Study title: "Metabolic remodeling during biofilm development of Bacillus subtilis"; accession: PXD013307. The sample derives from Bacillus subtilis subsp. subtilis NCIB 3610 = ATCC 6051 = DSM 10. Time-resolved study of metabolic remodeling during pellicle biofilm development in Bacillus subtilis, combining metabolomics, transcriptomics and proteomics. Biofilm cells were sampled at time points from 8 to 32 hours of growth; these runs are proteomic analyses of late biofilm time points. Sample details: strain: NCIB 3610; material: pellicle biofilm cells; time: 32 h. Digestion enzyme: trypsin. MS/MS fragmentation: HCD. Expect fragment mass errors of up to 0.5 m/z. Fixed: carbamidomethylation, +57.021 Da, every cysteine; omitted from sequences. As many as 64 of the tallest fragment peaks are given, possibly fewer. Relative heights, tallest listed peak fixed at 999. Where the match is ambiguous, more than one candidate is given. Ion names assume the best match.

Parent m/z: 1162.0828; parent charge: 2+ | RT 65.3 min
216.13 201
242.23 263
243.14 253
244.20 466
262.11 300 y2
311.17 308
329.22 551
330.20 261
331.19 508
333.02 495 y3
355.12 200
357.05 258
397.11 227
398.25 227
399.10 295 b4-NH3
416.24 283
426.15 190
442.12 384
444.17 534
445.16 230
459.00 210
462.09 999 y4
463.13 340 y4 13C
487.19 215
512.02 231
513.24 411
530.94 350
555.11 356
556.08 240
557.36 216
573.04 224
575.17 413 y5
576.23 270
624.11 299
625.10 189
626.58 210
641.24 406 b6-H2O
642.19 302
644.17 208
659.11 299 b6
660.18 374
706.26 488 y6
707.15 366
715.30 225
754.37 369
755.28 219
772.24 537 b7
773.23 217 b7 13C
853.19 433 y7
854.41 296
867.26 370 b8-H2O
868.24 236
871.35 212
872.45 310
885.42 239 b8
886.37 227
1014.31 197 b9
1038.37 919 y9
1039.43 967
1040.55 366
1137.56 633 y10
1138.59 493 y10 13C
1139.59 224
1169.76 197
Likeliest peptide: SLQSDQLLEATVGQFMIEADK (99%)
Mods: none
Calculated mass: 2322.1413 Da
Matched intensity: 37%
Bond coverage: 12 of 20
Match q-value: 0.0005
Protein: Cyclic di-AMP receptor B (darB, O31698)
Location: 3-23
Organism: Bacillus subtilis
Measured neutral mass: 2322.151 Da
Peptide ends: one end was not made by the enzyme
Order not fixed by the main ion series: S1-Q6, A10-T11, G13-Q14, D20-K21